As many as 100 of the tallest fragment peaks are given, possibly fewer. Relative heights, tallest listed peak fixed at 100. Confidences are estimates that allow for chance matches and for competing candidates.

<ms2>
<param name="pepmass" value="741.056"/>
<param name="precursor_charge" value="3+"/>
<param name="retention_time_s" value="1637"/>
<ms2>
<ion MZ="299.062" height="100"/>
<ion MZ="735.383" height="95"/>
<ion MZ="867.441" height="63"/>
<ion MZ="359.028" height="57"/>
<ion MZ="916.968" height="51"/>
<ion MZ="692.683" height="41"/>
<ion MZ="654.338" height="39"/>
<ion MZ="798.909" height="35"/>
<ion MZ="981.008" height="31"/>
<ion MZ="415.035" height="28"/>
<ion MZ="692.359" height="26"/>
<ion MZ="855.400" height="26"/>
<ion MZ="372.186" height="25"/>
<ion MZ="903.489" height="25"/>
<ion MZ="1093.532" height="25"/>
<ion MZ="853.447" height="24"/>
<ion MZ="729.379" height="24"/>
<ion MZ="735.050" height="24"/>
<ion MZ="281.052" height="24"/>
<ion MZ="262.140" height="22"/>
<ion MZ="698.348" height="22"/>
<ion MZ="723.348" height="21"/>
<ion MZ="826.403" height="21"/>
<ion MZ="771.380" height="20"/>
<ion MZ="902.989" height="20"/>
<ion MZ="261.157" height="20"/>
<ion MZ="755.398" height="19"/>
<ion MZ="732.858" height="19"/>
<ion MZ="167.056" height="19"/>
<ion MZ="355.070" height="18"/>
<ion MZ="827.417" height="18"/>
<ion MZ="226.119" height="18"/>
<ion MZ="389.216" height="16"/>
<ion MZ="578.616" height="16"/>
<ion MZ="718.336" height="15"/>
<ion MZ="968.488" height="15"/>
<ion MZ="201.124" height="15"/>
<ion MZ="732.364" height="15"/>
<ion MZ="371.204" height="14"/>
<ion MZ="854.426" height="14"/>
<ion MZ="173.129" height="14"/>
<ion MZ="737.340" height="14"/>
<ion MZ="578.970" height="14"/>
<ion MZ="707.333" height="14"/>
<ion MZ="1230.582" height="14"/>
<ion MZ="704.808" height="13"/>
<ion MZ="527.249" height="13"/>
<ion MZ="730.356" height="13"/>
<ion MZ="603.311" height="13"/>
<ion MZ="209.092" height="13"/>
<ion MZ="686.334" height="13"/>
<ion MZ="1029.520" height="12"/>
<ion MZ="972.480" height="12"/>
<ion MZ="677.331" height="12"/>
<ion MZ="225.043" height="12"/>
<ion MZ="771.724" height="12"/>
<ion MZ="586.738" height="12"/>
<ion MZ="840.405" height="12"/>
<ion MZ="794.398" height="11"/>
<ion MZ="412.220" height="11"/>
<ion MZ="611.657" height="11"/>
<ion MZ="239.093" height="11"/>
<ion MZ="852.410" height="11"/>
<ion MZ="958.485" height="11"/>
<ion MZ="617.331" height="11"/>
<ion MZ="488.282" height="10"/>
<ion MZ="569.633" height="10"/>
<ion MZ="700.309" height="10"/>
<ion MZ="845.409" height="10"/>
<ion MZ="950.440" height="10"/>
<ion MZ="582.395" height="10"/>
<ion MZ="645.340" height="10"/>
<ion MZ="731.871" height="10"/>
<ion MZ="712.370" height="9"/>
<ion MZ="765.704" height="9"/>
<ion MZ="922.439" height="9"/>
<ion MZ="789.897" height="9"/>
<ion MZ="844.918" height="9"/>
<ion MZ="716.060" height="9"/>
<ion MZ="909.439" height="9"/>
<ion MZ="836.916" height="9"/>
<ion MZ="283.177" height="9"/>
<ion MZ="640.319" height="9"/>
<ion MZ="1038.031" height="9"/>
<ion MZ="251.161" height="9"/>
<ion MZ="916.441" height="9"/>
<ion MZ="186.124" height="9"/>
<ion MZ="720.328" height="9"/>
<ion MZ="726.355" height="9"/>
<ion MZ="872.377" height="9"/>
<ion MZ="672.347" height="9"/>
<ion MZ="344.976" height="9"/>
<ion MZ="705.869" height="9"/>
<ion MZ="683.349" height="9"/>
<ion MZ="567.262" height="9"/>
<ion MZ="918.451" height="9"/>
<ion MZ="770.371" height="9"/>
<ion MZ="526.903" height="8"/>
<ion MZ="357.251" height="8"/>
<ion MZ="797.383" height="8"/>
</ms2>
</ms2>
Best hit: RQGNERQTAQQIVSHVQNK, probability 0.90
Modifications: none; Calculated monoisotopic mass: 2220.1472 Da; Explained intensity: 28%; Organism: Mus musculus
Fragment assignments:
735.383: p-NH3+++
867.441: b15++
916.968: b16++
798.909: b14++
981.008: b17++
372.186: y3-NH3
735.050: p-H2O+++
261.157: y2
755.398: b13++
389.216: y3
371.204: y3-H2O
1029.520: b18-NH3++
972.480: b17-NH3++
852.410: b7-NH3
617.331: y11-H2O++
488.282: y4
712.370: y6
789.897: b14-H2O++
640.319: b11-H2O++
1038.031: b18++
705.869: b12++
567.262: b5-H2O

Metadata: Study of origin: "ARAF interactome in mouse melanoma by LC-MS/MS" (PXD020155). The sample material stems from Mus musculus. The proteins had been digested by trypsin. Precursors were fragmented using HCD; instrument: Q Exactive HF-X.